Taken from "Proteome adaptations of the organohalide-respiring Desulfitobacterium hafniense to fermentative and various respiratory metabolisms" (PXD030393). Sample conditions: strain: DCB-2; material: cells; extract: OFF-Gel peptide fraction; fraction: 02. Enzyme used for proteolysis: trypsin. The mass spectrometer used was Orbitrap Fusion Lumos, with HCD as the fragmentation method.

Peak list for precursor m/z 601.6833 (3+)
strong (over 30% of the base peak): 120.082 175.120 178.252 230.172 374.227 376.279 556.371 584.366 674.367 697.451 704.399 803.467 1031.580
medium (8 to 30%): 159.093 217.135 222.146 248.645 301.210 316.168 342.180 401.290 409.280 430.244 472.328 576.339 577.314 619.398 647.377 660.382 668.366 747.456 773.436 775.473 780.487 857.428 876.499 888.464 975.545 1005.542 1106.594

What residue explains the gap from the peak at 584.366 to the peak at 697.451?
The distance between the peaks is 113.085, which fits the residue mass of leucine or isoleucine (L/I), 113.084.

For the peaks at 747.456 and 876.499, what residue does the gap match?
Subtraction gives 129.043, which matches the residue mass of glutamate (E) (129.043).

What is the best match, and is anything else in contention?
[+229.1629]-GSPILTEEQFALLR
How sure: very high, 99%

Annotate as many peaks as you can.
* 175.12 = y1
* 401.29 = y3
* 472.33 = y4
* 619.40 = y5
* 747.46 = y6
* 876.50 = y7
* 1005.54 = y8
* 1106.59 = y9
* 374.23 = b2
* 584.37 = b4
* 697.45 = b5
* 430.24 = y7-NH3²⁺
* 780.49 = b6-H2O
* 556.37 = a4
* 120.08 = imm F
* 230.17 = tag ion

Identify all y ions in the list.
y1, y3, y4, y5, y6, y7, y8 and y9.